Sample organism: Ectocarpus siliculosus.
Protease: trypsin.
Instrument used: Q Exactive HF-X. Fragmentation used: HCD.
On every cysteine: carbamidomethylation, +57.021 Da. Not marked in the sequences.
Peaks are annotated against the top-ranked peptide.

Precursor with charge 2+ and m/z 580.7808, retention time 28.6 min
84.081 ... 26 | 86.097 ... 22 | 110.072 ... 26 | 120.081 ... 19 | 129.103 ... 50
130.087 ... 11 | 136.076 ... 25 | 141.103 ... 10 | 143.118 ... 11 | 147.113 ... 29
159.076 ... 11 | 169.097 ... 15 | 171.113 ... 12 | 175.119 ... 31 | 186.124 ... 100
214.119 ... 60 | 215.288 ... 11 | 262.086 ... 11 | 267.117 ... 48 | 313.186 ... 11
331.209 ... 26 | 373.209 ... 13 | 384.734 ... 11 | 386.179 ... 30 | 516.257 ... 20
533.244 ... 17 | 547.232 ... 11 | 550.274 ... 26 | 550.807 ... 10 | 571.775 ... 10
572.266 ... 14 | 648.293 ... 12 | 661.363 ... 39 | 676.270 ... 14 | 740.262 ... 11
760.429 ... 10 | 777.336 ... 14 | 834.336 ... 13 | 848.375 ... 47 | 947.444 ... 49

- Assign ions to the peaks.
  y1 +R (175.12), y3 +GV (331.21), y6 +SDD (648.29), y7 +E (777.34), y8 +A (848.38), y9 +V (947.44), b2 +NV (214.12), b3 +V (313.19), a2 (186.12), prec-H2O 2+ (571.78), prec-NH3 2+ (572.27), VA-CO internal (143.12), VA internal (171.11)

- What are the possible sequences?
  NVVAESDDGVR
Assignment confidence: near certain, 99%

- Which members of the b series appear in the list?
  b2 and b3.

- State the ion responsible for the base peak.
  The ion at m/z 186.124 is a2, corresponding to the first 2 residues (NV), charge 1+, minus CO.

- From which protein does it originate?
  Malonyl-CoA decarboxylase (Esi_0311_0006, D7FWQ7), residues 205 to 215.